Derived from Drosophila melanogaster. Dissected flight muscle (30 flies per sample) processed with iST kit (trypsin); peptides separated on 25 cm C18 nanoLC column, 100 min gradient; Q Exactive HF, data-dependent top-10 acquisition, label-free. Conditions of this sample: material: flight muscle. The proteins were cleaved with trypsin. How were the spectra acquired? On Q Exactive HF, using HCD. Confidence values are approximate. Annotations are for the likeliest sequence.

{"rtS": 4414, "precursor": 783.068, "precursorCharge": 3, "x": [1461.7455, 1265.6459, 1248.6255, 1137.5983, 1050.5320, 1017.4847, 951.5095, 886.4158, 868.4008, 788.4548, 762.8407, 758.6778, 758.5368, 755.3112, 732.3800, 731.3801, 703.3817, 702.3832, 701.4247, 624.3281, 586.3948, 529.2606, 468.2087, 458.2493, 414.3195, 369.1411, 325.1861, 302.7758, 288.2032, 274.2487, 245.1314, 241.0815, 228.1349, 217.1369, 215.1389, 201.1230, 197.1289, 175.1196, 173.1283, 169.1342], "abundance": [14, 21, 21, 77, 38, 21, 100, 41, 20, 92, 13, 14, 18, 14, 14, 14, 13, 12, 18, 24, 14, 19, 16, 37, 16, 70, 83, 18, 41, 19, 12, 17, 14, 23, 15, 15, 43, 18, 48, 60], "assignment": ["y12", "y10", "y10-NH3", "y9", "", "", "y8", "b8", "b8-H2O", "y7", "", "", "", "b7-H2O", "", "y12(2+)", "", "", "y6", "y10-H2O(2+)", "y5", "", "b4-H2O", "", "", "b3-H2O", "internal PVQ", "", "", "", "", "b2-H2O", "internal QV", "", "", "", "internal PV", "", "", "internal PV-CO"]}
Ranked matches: {"EEQVETGLPVQWYSDINVIK": 0.90}
PTMs: none
Elemental formula: C106H163N25O35
Calculated mass: 2346.1743 Da
Bond coverage: 7 of 19
Observed mass: 2346.182 Da
Order not fixed by the main ion series: E1-L8, P9-V10, I16-K20